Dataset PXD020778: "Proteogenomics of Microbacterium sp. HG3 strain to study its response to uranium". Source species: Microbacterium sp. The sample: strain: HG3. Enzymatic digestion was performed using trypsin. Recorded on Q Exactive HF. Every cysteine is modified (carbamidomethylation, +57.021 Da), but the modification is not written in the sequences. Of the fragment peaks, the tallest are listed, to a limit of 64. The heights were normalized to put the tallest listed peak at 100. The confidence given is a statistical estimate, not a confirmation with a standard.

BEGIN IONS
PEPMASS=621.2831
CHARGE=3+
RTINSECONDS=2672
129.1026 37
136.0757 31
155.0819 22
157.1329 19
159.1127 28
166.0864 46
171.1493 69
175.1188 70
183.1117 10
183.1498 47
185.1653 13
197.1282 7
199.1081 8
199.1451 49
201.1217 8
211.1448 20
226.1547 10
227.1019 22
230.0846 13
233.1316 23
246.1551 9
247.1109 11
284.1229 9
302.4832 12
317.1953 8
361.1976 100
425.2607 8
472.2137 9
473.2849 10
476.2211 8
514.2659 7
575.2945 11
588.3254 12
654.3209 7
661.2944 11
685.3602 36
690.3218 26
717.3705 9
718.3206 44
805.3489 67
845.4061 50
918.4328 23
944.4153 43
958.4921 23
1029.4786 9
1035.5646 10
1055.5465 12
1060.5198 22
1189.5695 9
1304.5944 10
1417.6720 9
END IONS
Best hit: VREEM[Oxidation]GPEIDDVDWR (99%)
Modified residues: oxidation on M5
Precursor error: -2.0 ppm
Cleavages seen: 10 of 14
Measured neutral mass: 1860.827 Da
Explained peaks: y1 175.1188 | y2 361.1976 | y3 476.2211 | y4 575.2945 | y5 690.3218 | y6 805.3489 | y7 918.4328 | b4 514.2659 | b5 661.2944 | b6 718.3206 | b8 944.4153 | b6-CH4SO 654.3209 | GPE internal 284.1229
Further peaks fit a co-eluting peptide: VVVM[Oxidation]LDEGGTQEYHLR, 3+, precursor 621.31. Ions: b2 199.1451 | y3 425.2607 | y4 588.3254 | y5 717.3705 | y9 1060.5198 | y11 1304.5944 | y12 1417.6720